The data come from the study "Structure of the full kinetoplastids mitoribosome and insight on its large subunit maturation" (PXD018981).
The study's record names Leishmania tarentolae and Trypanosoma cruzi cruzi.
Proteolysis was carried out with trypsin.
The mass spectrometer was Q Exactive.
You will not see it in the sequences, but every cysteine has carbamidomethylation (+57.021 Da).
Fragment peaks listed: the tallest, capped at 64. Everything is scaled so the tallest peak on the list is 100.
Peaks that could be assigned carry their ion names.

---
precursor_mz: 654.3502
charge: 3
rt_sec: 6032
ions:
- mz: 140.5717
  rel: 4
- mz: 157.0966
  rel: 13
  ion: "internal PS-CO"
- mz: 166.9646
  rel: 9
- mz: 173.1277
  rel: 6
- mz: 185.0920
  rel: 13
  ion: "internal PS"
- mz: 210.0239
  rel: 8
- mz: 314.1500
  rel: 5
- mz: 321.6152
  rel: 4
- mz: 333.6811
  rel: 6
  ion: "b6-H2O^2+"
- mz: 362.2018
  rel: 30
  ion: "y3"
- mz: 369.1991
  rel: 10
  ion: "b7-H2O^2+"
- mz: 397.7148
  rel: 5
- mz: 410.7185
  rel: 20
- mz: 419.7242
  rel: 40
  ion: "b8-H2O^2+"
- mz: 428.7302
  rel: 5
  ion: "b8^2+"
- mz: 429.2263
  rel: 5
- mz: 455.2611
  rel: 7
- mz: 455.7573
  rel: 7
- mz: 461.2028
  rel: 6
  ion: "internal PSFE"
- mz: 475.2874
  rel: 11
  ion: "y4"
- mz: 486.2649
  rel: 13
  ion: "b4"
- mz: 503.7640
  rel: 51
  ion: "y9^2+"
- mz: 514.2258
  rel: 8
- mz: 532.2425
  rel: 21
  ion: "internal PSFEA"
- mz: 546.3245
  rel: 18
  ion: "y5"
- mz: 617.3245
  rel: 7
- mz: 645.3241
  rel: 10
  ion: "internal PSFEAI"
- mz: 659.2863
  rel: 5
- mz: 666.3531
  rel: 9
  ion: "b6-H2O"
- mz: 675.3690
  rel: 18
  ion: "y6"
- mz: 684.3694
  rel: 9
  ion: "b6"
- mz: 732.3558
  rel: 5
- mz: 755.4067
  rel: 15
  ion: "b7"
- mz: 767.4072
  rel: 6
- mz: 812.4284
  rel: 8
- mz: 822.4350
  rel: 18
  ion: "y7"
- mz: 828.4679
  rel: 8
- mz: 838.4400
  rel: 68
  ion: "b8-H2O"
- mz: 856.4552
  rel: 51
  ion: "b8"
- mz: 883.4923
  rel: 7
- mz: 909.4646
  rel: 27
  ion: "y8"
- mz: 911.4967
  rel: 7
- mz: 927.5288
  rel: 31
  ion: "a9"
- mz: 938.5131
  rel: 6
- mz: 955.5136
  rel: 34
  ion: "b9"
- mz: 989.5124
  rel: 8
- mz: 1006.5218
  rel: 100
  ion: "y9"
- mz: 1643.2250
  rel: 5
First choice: TLRDPTATVPSFEAISQK (confidence 99%)
Modified residues: none
Calculated mass: 1960.0266 Da
Intensity explained: 80%
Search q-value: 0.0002
Stretches of unproven order: T1-D4, P5-T6, S16-K18